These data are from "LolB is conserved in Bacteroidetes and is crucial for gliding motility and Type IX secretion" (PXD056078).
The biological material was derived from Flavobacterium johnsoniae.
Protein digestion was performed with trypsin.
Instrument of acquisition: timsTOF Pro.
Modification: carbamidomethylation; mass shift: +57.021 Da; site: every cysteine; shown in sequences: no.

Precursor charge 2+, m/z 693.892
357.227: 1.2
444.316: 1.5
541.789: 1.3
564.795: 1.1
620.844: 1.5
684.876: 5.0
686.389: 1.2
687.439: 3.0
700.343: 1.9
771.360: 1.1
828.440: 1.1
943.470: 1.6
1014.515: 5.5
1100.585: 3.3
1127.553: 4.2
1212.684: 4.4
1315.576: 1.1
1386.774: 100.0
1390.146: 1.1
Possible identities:
1. TVRPMDKDAILK, almost certain, 99%
Chemical formula: C60H107N17O18S; Bond coverage: 6 of 11; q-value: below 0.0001; Measured neutral mass: 1385.769 Da
Annotated peaks:
b3: 357.23
y4: 444.32
b11(2+): 620.84
p-H2O(2+): 684.88
y6: 687.44
b6: 700.34
b7: 828.44
b8: 943.47
b9: 1014.52
p: 1386.77